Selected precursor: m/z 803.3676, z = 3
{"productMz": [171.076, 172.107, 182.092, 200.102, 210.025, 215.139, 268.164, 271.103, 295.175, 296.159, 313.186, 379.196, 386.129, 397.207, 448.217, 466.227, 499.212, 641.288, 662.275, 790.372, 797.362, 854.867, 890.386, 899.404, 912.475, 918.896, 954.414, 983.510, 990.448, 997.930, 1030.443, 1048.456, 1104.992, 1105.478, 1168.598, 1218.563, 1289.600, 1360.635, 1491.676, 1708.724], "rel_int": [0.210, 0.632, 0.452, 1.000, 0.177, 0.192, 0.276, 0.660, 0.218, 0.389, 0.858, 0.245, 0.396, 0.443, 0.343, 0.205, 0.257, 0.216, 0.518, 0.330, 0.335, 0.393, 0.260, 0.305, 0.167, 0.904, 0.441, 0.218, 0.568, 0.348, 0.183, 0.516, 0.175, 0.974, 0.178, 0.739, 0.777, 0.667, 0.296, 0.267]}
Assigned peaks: 271.10 y2 +DH, 386.13 y3 +D, 499.21 y4 +L, 662.28 y5 +Y, 790.37 y6 +K, 990.45 y8 +AE, 1105.48 y9 +D, 1218.56 y10 +L, 1289.60 y11 +A, 1360.64 y12 +A, 1491.68 y13 +M, 1708.72 y15 +GC[Carbamidomethyl], 854.87 y15++, 890.39 y16++ +A, 918.90 y17++ +G, 954.41 y18++ +A, 997.93 y19++ +S, 1104.99 y21++ +IT, 200.10 b2 +QA, 313.19 b3 +I, 1048.46 b11, 182.09 b2-H2O, 295.18 b3-H2O, 296.16 b3-NH3, 397.21 b4-NH3, 899.40 b10-H2O, 1030.44 b11-H2O, 172.11 a2, 797.36 prec-H2O+++, 215.14 int IT
Matches:
  QAITSAGAGC[Carbamidomethyl]MAALDAEKYLDDH	99%
Formula: C100H158N28O37S2 | Precursor error: +1.1 ppm | From protein: Thioredoxin reductase (trxB1, Q9I0M2) | Organism: Pseudomonas aeruginosa

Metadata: The sample originates from Pseudomonas aeruginosa PAO1. Proteins were proteolysed with trypsin. Spectra were acquired on Q Exactive.